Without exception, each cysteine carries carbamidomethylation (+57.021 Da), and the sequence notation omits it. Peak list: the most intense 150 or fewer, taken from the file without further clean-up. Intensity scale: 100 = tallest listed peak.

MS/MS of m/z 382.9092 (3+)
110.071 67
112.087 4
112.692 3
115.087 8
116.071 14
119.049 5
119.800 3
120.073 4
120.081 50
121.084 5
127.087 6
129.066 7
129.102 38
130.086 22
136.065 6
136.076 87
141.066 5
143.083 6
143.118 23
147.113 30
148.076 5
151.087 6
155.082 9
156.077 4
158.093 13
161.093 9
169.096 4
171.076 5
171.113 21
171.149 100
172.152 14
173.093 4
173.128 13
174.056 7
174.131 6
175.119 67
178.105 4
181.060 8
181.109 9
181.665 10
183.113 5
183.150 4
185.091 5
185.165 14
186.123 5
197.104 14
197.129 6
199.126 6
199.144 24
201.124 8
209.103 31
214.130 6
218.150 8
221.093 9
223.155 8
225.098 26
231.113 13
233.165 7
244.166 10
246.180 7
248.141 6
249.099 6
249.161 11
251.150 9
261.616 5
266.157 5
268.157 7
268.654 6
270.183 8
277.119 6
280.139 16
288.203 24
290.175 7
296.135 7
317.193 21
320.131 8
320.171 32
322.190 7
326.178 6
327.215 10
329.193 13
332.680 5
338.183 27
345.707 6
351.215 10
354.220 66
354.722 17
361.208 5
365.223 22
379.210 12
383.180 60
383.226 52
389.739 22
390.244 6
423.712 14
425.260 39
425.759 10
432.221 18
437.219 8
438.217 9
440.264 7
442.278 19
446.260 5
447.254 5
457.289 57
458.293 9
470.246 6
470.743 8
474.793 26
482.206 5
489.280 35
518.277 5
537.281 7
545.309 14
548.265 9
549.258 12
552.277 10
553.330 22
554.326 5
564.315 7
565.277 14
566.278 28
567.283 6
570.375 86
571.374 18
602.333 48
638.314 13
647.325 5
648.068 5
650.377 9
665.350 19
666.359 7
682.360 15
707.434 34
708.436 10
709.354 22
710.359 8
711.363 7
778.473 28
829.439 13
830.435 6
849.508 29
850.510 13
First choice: VVVAAHLGRPK, confident, 99%
Mods: none
Elemental formula: C52H91N17O12
Theoretical neutral mass: 1145.7033 Da
Matched intensity: 38%
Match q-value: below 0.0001
Protein match: Phosphoglycerate kinase (pgk, P9WID1)
Residues: 58-68
Neutral mass: 1145.706 Da
Matched peaks: y(1) at 147.113, y(2) at 244.166, y(4) at 457.289, y(5) at 570.375, y(6) at 707.434, y(6)^2 at 354.220, y(7) at 778.473, y(7)^2 at 389.739, y(8) at 849.508, y(8)^2 at 425.260, y(9)^2 at 474.793, b(2) at 199.144, y(1)-H2O at 129.102, y(1)-NH3 at 130.086, y(4)-NH3 at 440.264, y(6)-NH3^2 at 345.707, b(8)-H2O^2 at 365.223, a(2) at 171.149, internal VVA at 270.183, internal AAH at 280.139, internal AHL at 322.190, internal LGR at 327.215, internal VAAH at 379.210, imm(H) at 110.071, imm(R-NH3) at 112.087, a(2) isotope at 172.152, y(6)^2 isotope at 354.722, y(7)^2 isotope at 390.244, y(8)^2 isotope at 425.759, y(4) isotope at 458.293, y(5) isotope at 571.374, y(6) isotope at 708.436, y(8) isotope at 850.510

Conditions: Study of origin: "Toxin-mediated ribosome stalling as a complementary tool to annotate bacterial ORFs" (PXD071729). Derived from Mycobacterium tuberculosis H37Rv. Protein digestion was performed with trypsin. Acquisition instrument: Orbitrap Eclipse.